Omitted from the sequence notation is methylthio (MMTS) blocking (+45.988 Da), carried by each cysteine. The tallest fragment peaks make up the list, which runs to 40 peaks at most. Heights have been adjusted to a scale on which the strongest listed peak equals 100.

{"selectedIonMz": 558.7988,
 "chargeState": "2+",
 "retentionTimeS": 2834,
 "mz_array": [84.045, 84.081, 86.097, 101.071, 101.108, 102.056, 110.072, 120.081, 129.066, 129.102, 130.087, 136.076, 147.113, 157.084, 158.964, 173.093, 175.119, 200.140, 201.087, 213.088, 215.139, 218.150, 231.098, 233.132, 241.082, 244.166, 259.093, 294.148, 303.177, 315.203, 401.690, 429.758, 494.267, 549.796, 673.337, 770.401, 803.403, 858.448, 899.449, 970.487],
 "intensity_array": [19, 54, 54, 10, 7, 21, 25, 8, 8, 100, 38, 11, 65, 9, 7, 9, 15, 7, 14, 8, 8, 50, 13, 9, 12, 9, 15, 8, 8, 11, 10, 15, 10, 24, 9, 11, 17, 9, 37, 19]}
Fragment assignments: 84.045 (Imm-E-H2O), 84.081 (Imm-K-NH3), 86.097 (Imm-L/I), 101.108 (Imm-K), 102.056 (a1), 129.102 (y1-H2O), 130.087 (y1-NH3), 147.113 (y1), 173.093 (int(EA-CO)), 200.140 (y2-H2O), 201.087 (int(EA)), 218.150 (y2), 231.098 (a2), 241.082 (b2-H2O), 259.093 (b2), 429.758 (y7 2+), 549.796 (precursor-H2O 2+), 770.401 (b6), 899.449 (b7), 970.487 (b8)
Peptide candidates:
1. EELRLEEAK | almost certain
PTMs: none
Molecular formula: C47H81N13O18
Calculated monoisotopic mass: 1115.5823 Da
Mass error: +0.7 ppm
Explained intensity: 74%
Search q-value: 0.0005
From protein: Transcriptional repressor p66-alpha (GATAD2A, Q86YP4)
Position in protein: 150-158
Protein's organism: Homo sapiens

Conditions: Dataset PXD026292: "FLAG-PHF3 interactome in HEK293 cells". The biological source of the sample is Homo sapiens. Conditions of this sample: strain: HEK293T; material: cells (anti-FLAG immunoprecipitate); time: 48 h after transfection. The proteins were cleaved with trypsin. Setup: Q Exactive, HCD.